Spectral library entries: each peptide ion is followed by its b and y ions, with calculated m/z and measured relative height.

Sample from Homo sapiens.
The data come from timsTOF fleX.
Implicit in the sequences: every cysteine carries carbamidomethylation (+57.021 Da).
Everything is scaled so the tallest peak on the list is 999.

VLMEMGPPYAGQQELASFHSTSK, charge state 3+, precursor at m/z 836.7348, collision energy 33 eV
924.450 409 [y17 2+]
952.961 666 [y18 2+]
1018.474 742 [b9]
1018.481 999 [y19 2+]
1043.990 514 [b19 2+]
1083.002 647 [y20 2+]
1089.511 457 [b10]
1106.548 304 [y10]
1148.522 485 [y21 2+]

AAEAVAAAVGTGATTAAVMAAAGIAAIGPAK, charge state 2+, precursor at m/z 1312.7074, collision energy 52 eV
868.525 838 [y10]
912.479 854 [b11]
939.562 403 [y11]
969.500 226 [b12]
1010.599 999 [y12]
1040.537 725 [b13]
1141.585 935 [b14]
1141.640 886 [y13]
1313.670 902 [b16]
1483.775 387 [b18]

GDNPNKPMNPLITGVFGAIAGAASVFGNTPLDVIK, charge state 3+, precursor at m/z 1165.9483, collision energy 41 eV
780.425 138 [y16 2+]
785.477 110 [y7]
848.430 146 [b16 2+]
876.941 276 [b17 2+]
899.520 41 [y8]
900.996 179 [y19 2+]
912.459 53 [b18 2+]
956.541 715 [y9]
968.425 114 [b9]
969.001 309 [b19 2+]
974.531 219 [y20 2+]
1004.520 999 [b20 2+]
1024.065 260 [y21 2+]
1033.030 175 [b21 2+]
1052.575 244 [y22 2+]
1068.549 89 [b22 2+]
1103.099 49 [y23 2+]
1103.609 666 [y10]
1104.068 264 [b23 2+]
1147.583 166 [b24 2+]
1178.562 280 [b11]
1197.118 207 [b25 2+]
1202.678 300 [y11]
1264.710 49 [y26 2+]
1289.710 264 [y12]

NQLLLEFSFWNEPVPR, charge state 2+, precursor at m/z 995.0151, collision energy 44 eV
858.472 275 [b7]
897.458 438 [y7]
1044.526 285 [y8]
1131.558 999 [y9]
1278.652 265 [b10]

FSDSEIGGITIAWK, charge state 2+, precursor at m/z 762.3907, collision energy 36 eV
845.488 446 [y8]
906.420 97 [b9]
958.572 999 [y9]
1087.615 456 [y10]
1174.647 466 [y11]

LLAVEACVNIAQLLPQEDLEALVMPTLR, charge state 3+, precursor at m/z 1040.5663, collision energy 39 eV
862.966 568 [y15 2+]
900.534 999 [y8]
970.503 196 [b9]
983.538 215 [y17 2+]
1019.056 803 [y18 2+]
1029.576 215 [y9]
1083.587 607 [b10]

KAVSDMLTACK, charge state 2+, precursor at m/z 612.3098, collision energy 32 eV
838.380 999 [y7]
846.439 240 [b8]
917.476 699 [b9]
925.412 220 [y8]
1024.480 759 [y9]
1077.507 859 [b10]
1095.517 959 [y10]

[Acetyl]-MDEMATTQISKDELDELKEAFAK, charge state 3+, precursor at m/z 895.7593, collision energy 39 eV
932.489 400 [y16 2+]
950.359 222 [b8]
983.012 566 [y17 2+]
1033.536 999 [y18 2+]
1063.443 500 [b9]
1069.055 122 [y19 2+]
1270.083 266 [b22 2+]

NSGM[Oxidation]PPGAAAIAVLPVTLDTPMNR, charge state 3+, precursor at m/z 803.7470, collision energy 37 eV
600.245 999 [b6]
947.461 446 [y8]
983.461 446 [b11]
1002.551 250 [y20 2+]
1046.530 767 [y9]
1054.499 482 [b12]
1143.583 428 [y10]
1256.667 714 [y11]

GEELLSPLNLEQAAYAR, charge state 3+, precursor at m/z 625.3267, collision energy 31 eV
629.314 584 [b6]
921.479 143 [y8]
953.494 143 [b9]
1035.522 532 [y9]
1066.578 999 [b10]

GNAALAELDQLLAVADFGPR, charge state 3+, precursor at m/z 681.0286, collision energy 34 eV
591.289 513 [y5]
662.326 486 [y6]
832.431 999 [y8]
855.421 736 [b9]
864.470 500 [y16 2+]
935.507 513 [y18 2+]
945.515 361 [y9]
983.479 333 [b10]
1058.599 305 [y10]
1096.563 527 [b11]

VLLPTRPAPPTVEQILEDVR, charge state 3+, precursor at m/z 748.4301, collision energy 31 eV
848.535 430 [b8]
910.997 202 [y16 2+]
928.038 666 [b17 2+]
945.588 210 [b9]
959.523 683 [y17 2+]
985.552 228 [b18 2+]
1001.526 999 [y8]
1016.065 648 [y18 2+]
1035.086 639 [b19 2+]
1072.607 570 [y19 2+]
1100.595 96 [y9]

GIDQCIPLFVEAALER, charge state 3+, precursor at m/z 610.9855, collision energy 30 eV
784.366 222 [b7]
897.450 342 [b8]
934.499 999 [y8]
1044.518 444 [b9]
1047.583 555 [y9]
1144.636 314 [y10]

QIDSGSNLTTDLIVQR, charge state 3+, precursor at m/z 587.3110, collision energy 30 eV
588.262 805 [b6]
630.351 467 [y11 2+]
815.389 323 [b8]
844.489 165 [y7]
945.536 999 [y8]
1132.512 367 [b11]